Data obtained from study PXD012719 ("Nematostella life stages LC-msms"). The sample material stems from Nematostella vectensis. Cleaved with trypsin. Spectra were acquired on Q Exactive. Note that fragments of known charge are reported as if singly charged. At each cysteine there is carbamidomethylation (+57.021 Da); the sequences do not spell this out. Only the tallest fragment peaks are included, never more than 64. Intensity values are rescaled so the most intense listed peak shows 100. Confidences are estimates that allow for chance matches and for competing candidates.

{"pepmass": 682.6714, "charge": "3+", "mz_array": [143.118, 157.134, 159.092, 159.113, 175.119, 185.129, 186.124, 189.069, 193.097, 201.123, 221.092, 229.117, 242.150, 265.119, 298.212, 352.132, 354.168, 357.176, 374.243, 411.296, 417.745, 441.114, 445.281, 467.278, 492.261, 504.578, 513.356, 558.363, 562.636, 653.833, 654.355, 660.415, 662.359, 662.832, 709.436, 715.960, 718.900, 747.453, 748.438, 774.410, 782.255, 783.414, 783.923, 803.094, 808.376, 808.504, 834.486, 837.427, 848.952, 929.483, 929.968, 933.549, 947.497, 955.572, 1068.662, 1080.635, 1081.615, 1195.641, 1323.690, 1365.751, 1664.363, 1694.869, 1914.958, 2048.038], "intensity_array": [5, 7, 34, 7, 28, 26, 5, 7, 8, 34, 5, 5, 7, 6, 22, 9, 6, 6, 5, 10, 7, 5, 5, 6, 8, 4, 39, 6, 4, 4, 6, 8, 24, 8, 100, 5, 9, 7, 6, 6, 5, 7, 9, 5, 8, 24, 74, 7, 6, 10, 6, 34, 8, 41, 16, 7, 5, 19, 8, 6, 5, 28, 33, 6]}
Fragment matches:
* 175.12 = y1
* 513.36 = y4
* 660.42 = y5
* 747.45 = y6
* 834.49 = y7
* 417.75 = y7²⁺
* 933.55 = y8
* 467.28 = y8²⁺
* 1080.64 = y9
* 1195.64 = y10
* 1323.69 = y11
* 662.36 = y11²⁺
* 718.90 = y12²⁺
* 783.41 = y13²⁺
* 1694.87 = y14
* 929.48 = y15²⁺
* 1914.96 = y16
* 189.07 = b2
* 352.13 = b3
* 653.83 = y11-NH3²⁺
* 774.41 = y13-H2O²⁺
* 193.10 = internal-GY-CO
* 221.09 = internal-GY
* 242.15 = internal-LQ
* 357.18 = internal-LQD
* 783.92 = y13²⁺ M+1
Top candidate: MGYEELQDFVSSFPLKR
Chance of being right: 0.99
PTMs: none | Monoisotopic mass: 2044.9928 Da | Precursor error: -0.2 ppm | Cleavages seen: 14 of 16 | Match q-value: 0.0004 | From protein: C2 domain-containing protein (NEMVEDRAFT_v1g127177, A7SQ91) | Measured neutral mass: 2044.992 Da